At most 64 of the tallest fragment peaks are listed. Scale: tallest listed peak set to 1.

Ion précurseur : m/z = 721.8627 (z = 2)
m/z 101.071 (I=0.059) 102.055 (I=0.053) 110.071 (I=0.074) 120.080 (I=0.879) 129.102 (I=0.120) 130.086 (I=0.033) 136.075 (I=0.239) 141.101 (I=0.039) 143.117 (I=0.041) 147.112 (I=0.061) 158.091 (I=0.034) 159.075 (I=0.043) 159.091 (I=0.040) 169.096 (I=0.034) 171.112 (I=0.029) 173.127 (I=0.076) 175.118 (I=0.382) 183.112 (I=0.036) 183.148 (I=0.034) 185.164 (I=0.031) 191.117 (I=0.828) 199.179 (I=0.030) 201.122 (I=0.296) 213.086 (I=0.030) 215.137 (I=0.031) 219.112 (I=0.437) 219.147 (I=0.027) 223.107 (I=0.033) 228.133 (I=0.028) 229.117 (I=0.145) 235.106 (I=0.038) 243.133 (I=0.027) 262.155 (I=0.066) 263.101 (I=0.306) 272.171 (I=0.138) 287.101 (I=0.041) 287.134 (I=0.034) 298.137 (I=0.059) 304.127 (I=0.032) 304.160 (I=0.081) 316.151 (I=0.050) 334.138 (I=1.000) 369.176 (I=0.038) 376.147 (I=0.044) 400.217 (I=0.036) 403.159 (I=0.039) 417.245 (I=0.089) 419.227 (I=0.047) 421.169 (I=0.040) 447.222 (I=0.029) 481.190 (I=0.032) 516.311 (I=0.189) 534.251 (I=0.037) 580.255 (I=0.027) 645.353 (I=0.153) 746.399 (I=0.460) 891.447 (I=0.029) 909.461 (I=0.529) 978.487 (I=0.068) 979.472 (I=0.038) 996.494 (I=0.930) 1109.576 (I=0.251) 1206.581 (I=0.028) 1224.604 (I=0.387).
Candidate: AFDLSYTEVLER
Reliability: firm, 99%
Modified residues: none | Calculated monoisotopic mass: 1441.7089 Da | Precursor error: +1.3 ppm | Matched intensity: 87% | Bonds covered: 10 of 11 | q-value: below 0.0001 | From protein: Uncharacterized protein (PTTT1_LOCUS33242, A0A8J9T7E9) | Protein positions: 310-321 | Precursor neutral mass: 1441.711 Da
Assigned peaks: immonium E 102.055; immonium F 120.080; immonium Y 136.075; y1-NH3 158.091; LS-CO internal 173.127; y1 175.118; LS-H2O internal 183.112; a2 191.117; LS internal 201.122; LE-CO internal 215.137; b2 219.112; DL internal 229.117; FD-CO internal 235.106; LE internal 243.133; FD internal 263.101; y2-NH3 287.134; DLS-H2O internal 298.137; y2 304.160; DLS internal 316.151; b3 334.138; y3-NH3 400.217; y3 417.245; a4 419.227; b4 447.222; SYTE internal 481.190; y4 516.311; b5 534.251; y5 645.353; y6 746.399; y7-H2O 891.447; y7 909.461; y8-H2O 978.487; y8-NH3 979.472; y8 996.494; y9 1109.576; y10 1224.604

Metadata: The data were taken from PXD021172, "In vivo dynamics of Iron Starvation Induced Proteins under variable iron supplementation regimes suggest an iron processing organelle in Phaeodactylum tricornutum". The sample is from Phaeodactylum tricornutum. Sample conditions: material: cells. The protease here was trypsin. Acquisition instrument: Q Exactive Plus.